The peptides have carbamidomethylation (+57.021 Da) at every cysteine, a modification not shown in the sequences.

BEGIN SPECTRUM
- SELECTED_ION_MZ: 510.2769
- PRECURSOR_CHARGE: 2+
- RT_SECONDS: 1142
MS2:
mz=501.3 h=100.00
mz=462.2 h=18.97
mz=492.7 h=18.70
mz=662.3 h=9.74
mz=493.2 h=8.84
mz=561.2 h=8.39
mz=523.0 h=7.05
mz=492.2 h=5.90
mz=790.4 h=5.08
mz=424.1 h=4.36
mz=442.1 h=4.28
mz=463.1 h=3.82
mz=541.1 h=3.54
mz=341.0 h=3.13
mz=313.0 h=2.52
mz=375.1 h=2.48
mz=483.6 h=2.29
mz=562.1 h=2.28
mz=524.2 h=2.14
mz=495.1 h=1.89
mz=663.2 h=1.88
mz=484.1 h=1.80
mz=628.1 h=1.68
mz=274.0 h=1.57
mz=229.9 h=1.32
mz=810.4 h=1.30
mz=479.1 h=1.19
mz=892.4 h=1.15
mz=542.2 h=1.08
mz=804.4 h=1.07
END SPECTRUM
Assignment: QTGATVSTVR (0.99)
PTMs: none; Cleavages seen: 5 of 9; Measured neutral mass: 1018.539 Da
Fragment annotation:
- prec-H2O²⁺, 501.3
- y4, 462.2
- y6, 662.3
- y5, 561.2
- y8, 790.4
- b5-NH3, 442.1
- y4 isotope, 463.1
- b6-NH3, 541.1
- b4-NH3, 341.0
- y3, 375.1
- y5 isotope, 562.1
- y6 isotope, 663.2
- b6-NH3 isotope, 542.2

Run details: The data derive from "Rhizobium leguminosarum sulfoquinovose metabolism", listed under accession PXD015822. Biological source: Rhizobium cf. leguminosarum. The study examines how Rhizobium leguminosarum metabolises sulfoquinovose by comparing whole-cell proteomes of cultures grown with and without sulfoquinovose. Five biological replicates per growth condition were analysed by label-free quantification. The sample: material: whole cell lysate; treatment: sulfoquinovose. The peptides come from proteins digested with trypsin. Run on LTQ Orbitrap Elite, fragmented with CID. Expect fragment mass errors of up to 0.5 m/z.